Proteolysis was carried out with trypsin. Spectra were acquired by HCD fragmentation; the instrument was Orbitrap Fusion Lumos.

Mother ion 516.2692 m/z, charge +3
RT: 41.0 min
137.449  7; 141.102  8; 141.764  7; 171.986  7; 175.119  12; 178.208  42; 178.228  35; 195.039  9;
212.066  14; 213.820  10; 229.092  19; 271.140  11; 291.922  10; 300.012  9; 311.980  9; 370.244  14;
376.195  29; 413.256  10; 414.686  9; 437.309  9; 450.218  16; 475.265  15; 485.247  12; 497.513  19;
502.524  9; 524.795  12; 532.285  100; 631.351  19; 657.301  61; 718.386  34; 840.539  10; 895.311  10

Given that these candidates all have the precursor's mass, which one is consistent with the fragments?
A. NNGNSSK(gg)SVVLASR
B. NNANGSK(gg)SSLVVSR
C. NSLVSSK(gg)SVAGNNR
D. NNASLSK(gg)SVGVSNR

Answer: D
A count of matched b and y ions gives 3 for A, 2 for B, 1 for C and 7 for D.

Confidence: near certain
Peak annotations: y1 (175.119), b2-NH3 (212.066), b2 (229.092), y3 (376.195), b8-NH3++ (450.218), y4 (475.265), y5 (532.285), y6 (631.351), y7 (718.386)